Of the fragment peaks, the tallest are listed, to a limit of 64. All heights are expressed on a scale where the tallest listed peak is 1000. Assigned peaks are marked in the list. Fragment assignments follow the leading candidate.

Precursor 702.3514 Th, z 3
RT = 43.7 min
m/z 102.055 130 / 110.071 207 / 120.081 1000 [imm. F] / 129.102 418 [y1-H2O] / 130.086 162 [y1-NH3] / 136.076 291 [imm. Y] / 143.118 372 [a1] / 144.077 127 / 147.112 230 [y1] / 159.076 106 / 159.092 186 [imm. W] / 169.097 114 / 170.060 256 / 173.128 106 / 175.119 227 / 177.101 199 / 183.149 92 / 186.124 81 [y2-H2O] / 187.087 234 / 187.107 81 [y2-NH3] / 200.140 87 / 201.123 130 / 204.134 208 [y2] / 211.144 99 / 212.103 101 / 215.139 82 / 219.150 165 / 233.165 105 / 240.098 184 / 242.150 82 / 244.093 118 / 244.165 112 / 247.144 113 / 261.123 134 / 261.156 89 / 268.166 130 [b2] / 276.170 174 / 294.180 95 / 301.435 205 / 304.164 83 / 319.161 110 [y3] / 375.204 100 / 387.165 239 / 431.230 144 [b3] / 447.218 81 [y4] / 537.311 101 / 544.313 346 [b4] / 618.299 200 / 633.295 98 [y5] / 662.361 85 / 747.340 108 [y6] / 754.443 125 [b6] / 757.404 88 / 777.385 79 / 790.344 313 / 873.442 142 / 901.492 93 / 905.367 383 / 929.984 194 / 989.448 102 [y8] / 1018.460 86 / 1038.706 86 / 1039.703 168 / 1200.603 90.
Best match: [Carbamidomethyl]-IPYLPITNFNQNWQDGK, favoured

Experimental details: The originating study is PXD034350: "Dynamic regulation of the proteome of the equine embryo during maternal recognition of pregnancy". Sample species: Equus caballus. The sample was digested using trypsin. Fragmentation was carried out by HCD, with Q Exactive HF as the instrument.